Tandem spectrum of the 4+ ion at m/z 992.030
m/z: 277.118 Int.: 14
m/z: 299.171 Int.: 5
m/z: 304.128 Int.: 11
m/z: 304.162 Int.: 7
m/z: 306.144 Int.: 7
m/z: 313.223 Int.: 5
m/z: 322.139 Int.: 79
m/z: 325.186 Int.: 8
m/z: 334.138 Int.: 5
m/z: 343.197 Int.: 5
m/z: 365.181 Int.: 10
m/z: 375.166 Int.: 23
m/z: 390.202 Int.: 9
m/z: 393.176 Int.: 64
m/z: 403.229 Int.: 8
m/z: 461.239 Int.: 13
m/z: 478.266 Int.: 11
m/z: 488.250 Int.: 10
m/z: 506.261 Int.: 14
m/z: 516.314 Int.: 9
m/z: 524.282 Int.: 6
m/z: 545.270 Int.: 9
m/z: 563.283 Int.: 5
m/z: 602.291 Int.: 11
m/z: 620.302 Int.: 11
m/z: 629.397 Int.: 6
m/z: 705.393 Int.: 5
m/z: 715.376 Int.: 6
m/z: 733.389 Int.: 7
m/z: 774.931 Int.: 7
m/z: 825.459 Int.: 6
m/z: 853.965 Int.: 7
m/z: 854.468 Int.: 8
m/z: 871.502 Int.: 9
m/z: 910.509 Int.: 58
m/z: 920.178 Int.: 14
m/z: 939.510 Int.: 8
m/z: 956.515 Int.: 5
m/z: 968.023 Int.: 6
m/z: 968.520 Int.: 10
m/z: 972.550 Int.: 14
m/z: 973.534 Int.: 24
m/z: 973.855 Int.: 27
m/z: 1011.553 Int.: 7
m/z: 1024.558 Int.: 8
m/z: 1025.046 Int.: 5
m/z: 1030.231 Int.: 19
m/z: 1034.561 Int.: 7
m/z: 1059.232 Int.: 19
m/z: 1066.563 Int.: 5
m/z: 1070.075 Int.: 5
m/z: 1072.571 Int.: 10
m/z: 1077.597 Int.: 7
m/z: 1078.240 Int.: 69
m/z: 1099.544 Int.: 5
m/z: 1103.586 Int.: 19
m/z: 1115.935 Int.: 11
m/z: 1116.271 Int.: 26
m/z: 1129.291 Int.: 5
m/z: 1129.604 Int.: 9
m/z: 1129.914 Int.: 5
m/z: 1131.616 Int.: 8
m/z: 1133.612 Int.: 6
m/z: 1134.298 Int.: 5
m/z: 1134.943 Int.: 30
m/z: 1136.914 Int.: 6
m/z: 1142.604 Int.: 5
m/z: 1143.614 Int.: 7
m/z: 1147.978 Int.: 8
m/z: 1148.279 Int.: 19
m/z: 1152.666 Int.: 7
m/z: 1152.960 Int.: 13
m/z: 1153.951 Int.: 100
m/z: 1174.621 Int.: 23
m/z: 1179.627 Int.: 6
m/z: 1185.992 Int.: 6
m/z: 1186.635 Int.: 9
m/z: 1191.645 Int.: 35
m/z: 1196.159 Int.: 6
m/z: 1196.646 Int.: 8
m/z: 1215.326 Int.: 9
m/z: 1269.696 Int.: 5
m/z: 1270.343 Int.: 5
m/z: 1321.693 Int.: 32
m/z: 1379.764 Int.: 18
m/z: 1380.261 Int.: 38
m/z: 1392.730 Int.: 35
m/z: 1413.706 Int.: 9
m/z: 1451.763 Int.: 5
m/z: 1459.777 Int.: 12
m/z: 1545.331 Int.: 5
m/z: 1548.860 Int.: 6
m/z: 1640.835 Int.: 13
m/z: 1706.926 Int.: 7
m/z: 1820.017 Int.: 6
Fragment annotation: 304.162 -> y2 +ER; 403.229 -> y3 +V; 516.314 -> y4 +L; 629.397 -> y5 +I; 871.502 -> y7 +NQ; 972.550 -> y8 +T; 1103.586 -> y9 +M; 1174.621 -> y10 +A; 1321.693 -> y11 +F; 1392.730 -> y12 +A; 1548.860 -> y13 +K[Dimethyl]; 774.931 -> y13++; 825.459 -> y14++ +T; 1706.926 -> y15 +G; 853.965 -> y15++; 1820.017 -> y16 +L; 910.509 -> y16++; 968.023 -> y17++ +D; 1024.558 -> y18++ +I; 1196.159 -> y21++ +ETL; 1379.764 -> y24++ +PNK[Dimethyl]; 920.178 -> y24+++; 1459.777 -> y25++ +C[Carbamidomethyl]; 1030.231 -> y27+++ +GI; 1059.232 -> y28+++ +S; 1078.240 -> y29+++ +G; 1115.935 -> y30+++ +L; 1134.943 -> y31+++ +G; 1153.951 -> y32+++ +G; 1191.645 -> y33+++ +L; 1215.326 -> y34+++ +A; 322.139 -> b3 +SAY; 393.176 -> b4 +A; 506.261 -> b5 +L; 563.283 -> b6 +G; 620.302 -> b7 +G; 733.389 -> b8 +L; 854.468 -> y7-NH3; 478.266 -> y8-NH3++; 304.128 -> b3-H2O; 375.166 -> b4-H2O; 488.250 -> b5-H2O; 545.270 -> b6-H2O; 602.291 -> b7-H2O; 715.376 -> b8-H2O; 365.181 -> a4; 705.393 -> a8; 299.171 -> int ALGG; 306.144 -> int AYA; 968.520 -> y17++ isotope; 1116.271 -> y30+++ isotope; 1380.261 -> y24++ isotope
ID: SAYALGGLGSGIC[Carbamidomethyl]PNK[Dimethyl]ETLIDLGTK[Dimethyl]AFAMTNQILVER (prob. 85%)
Modified residues: carbamidomethylation on C13, dimethylation on K16 and dimethylation on K25
Calculated monoisotopic mass: 3964.0802 Da
Intensity explained: 74%
Cleavages seen: 27 of 36
Neutral mass: 3964.091 Da

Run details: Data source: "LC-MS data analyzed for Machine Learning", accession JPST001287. In terms of species, the sample is from Mus musculus. The sample: strain: C57BL/6; material: liver; health: healthy adult male; extract: tryptic and Lys-C peptides; mix: light and heavy dimethyl-labelled liver digest 1:1. Digested with trypsin. The instrument was Q Exactive.